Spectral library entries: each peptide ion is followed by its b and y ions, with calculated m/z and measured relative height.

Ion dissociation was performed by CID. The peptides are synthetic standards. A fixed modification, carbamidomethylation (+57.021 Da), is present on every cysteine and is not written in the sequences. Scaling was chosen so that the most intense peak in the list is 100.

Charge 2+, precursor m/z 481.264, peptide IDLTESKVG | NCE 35
175.108 = 14 (y2) / 229.118 = 49 (b2) / 260.142 = 1 (y5++) / 303.203 = 9 (y3) / 310.666 = 1 (y6++) / 342.202 = 27 (b3) / 367.208 = 21 (y7++) / 390.235 = 34 (y4)
394.213 = 19 (b7++) / 424.722 = 29 (y8++) / 443.250 = 100 (b4) / 519.277 = 57 (y5) / 572.293 = 14 (b5) / 620.325 = 90 (y6) / 659.325 = 7 (b6) / 733.409 = 96 (y7)
787.420 = 56 (b7) / 848.436 = 18 (y8) / 886.488 = 3 (b8)

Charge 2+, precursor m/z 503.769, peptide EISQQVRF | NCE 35
166.086 = 25 (y1) / 243.134 = 10 (b2) / 322.187 = 100 (y2) / 330.166 = 7 (b3) / 339.190 = 16 (y5++) / 382.706 = 36 (y6++) / 421.256 = 91 (y3) / 439.248 = 6 (y7++)
458.225 = 10 (b4) / 549.314 = 33 (y4) / 586.283 = 3 (b5) / 677.373 = 9 (y5) / 685.352 = 12 (b6) / 764.405 = 38 (y6) / 841.453 = 19 (b7)

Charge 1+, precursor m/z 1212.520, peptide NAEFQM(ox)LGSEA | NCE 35
462.198 = 3 (b4) / 476.235 = 1 (y5) / 590.257 = 2 (b5) / 623.271 = 18 (y6) / 737.292 = 20 (b6) / 751.329 = 12 (y7) / 850.376 = 40 (b7) / 898.398 = 17 (y8)
907.398 = 14 (b8) / 994.430 = 25 (b9) / 1027.440 = 11 (y9) / 1098.477 = 9 (y10) / 1123.472 = 100 (b10)

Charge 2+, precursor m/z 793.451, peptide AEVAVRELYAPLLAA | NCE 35
274.176 = 2 (y3) / 484.313 = 45 (y5) / 551.798 = 2 (b10++) / 555.350 = 33 (y6) / 558.824 = 2 (y10++) / 600.325 = 7 (b11++) / 626.362 = 2 (b6) / 643.877 = 1 (y12++)
656.867 = 31 (b12++) / 713.409 = 96 (b13++) / 718.413 = 13 (y7) / 748.927 = 100 (b14++) / 755.405 = 2 (b7) / 831.497 = 1 (y8) / 868.489 = 21 (b8) / 960.540 = 2 (y9)
1031.552 = 53 (b9) / 1102.589 = 87 (b10) / 1116.641 = 2 (y10) / 1312.726 = 7 (b12)

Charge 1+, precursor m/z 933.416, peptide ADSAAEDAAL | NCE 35
518.246 = 3 (y5) / 545.220 = 7 (b6) / 589.283 = 3 (y6) / 660.320 = 9 (y7) / 731.284 = 36 (b8) / 747.352 = 5 (y8) / 802.321 = 100 (b9)